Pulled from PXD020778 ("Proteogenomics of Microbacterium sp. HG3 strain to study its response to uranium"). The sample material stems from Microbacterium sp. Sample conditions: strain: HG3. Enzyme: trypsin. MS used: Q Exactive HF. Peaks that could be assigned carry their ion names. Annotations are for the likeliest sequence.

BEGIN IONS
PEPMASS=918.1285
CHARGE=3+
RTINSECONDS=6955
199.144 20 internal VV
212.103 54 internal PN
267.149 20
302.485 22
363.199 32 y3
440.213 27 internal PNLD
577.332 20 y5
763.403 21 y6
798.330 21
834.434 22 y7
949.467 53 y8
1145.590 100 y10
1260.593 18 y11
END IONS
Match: GGIDGIVVVPNLDQDDPVDAWTISTR 60%